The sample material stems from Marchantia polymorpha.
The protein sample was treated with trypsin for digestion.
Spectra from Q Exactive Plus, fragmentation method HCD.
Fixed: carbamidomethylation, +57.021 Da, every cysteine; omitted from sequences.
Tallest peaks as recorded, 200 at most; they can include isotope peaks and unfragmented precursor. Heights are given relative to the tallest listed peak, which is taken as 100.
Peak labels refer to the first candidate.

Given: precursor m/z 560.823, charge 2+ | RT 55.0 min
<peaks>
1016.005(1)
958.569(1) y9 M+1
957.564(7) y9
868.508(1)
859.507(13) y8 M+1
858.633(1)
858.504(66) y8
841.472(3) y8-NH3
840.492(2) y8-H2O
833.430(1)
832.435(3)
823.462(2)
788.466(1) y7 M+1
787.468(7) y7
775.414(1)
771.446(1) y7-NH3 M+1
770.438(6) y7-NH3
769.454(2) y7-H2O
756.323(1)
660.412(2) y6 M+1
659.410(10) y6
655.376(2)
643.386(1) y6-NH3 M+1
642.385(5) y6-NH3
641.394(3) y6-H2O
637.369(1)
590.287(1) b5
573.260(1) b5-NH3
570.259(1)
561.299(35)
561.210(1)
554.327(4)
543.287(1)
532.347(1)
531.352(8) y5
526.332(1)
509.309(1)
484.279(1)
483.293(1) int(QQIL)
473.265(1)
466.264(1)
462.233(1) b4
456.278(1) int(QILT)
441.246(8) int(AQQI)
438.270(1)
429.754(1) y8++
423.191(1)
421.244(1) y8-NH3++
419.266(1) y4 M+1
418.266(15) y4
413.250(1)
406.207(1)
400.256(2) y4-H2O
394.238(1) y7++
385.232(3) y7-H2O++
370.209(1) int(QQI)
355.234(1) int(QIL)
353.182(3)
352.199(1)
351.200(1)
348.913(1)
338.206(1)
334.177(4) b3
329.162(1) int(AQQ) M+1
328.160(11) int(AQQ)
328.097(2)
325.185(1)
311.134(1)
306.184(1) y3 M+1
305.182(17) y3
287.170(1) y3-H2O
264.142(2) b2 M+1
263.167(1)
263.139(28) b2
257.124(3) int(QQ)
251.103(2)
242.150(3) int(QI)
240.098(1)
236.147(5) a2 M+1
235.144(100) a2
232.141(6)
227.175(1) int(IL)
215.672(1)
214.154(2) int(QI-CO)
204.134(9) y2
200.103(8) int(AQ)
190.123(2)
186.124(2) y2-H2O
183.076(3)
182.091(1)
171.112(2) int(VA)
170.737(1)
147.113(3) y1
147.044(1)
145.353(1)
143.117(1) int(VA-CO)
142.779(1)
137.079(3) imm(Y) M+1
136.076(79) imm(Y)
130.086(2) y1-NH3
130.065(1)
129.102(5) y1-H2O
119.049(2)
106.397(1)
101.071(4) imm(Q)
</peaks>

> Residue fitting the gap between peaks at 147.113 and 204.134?
The interval measures 57.021 and matches glycine (G), residue mass 57.021.

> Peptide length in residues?
10 residues long.

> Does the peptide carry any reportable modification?
Negative.

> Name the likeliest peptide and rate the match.
YVAQQILTGK
Confidence in the match: 0.99
Could also be: -

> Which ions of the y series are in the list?
y1, y2, y3, y4, y5, y6, y7, y8 and y9.